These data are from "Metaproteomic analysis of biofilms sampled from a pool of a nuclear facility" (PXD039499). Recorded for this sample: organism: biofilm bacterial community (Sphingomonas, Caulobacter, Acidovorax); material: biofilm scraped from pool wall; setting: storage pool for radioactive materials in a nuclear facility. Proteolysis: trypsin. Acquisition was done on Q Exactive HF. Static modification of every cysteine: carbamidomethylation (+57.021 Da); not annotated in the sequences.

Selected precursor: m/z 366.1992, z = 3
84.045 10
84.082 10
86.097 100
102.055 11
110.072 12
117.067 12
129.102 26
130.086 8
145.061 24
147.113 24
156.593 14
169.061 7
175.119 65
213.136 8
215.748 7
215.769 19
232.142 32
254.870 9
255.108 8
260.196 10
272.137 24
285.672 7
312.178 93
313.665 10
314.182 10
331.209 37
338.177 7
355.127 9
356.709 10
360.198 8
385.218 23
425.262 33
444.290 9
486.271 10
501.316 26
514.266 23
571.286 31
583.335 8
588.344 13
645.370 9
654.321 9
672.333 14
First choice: DRIEGTLHR
Certainty: very high
Calculated monoisotopic mass: 1095.5785 Da; Mass error: -2.5 ppm; Intensity explained: 60%; Order not fixed by the main ion series: D1-R2
Peak assignments: 86.097 imm. L/I, 312.178 y2+, 175.119 y1+, 425.262 y3+, 571.286 b5+, 272.137 b2+, 514.266 b4+, 385.218 b3+, 156.593 y2++, 672.333 b6+, 110.072 imm. H, 102.055 imm. E, 486.271 a4+, 84.045 imm. E-H2O, 654.321 b6-H2O+, 255.108 b2-NH3+, 360.198 precursor-H2O+++, 213.136 y3++, 583.335 y5+